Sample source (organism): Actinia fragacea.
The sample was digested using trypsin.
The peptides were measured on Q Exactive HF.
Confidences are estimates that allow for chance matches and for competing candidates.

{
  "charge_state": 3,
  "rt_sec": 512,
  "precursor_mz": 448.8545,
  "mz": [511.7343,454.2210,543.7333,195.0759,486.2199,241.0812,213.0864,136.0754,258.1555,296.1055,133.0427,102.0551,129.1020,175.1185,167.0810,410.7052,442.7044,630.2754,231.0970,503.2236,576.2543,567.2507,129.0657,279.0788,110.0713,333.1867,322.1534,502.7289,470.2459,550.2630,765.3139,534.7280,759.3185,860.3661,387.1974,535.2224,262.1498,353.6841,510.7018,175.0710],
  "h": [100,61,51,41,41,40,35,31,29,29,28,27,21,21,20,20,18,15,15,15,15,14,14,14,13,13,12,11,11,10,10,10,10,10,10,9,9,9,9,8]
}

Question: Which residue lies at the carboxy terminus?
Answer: That is arginine (R).

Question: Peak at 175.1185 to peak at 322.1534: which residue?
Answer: Gap of 147.0349 observed, consistent with residue mass 147.0354 for methionine (M) with oxidation.

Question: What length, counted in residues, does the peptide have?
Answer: Residue count: 10.

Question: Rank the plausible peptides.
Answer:
1) EEDSNRYEM(ox)R (confidence 99%)

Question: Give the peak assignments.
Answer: {"a1": 102.0551, "immonium Y": 136.0754, "y1": 175.1185, "a2": 231.0970, "b2-H2O": 241.0812, "y2-CH4SO": 258.1555, "y2": 322.1534, "y3-CH4SO": 387.1974, "y6-CH4SO++": 410.7052, "y6++": 442.7044, "y7-CH4SO++": 454.2210, "y7++": 486.2199, "y8-CH4SO++": 511.7343, "y8-H2O++": 534.7280, "y8-NH3++": 535.2224, "y8++": 543.7333, "y4-CH4SO": 550.2630}
Probably co-isolated: C(cam)YC(cam)TEC(cam)HASR, charge 3, m/z 448.50; its peaks: y2 262.1498, y3 333.1867, y4 470.2459, y5 630.2754, y6 759.3185, y7 860.3661